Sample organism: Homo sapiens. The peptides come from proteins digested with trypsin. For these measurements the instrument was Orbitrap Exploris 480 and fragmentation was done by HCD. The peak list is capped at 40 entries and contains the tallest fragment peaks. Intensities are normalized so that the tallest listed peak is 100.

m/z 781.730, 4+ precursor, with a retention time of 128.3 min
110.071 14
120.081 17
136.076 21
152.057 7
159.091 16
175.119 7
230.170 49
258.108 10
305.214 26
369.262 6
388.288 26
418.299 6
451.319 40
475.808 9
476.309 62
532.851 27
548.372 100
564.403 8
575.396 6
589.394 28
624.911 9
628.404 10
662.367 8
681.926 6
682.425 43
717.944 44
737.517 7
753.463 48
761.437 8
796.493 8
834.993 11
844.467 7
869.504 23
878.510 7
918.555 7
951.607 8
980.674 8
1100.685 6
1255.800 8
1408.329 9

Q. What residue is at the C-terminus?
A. K (lysine).

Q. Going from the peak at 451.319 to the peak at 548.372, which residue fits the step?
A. Gap: 97.053 | Match: proline (P) | Residue mass: 97.053

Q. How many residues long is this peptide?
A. A total of 17 residues.

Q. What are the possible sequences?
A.
1. [TMTpro]-K[TMTpro]VDIIADAAYSIFQK[TMTpro]PK[TMTpro], high

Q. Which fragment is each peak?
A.
y1 451.319
y2 548.372
y3 980.674
y5 1255.800
y5 2+ 628.404
b1 737.517
b1 2+ 369.262
b3 951.607
b3 2+ 476.309
b4 2+ 532.851
b5 2+ 589.394
b6 2+ 624.911
b7 2+ 682.425
b8 2+ 717.944
b9 2+ 753.463
b10 2+ 834.993
b11 2+ 878.510
b11-H2O 2+ 869.504
int. ADA 258.108
immonium F 120.081
immonium Y 136.076
tag ion 305.214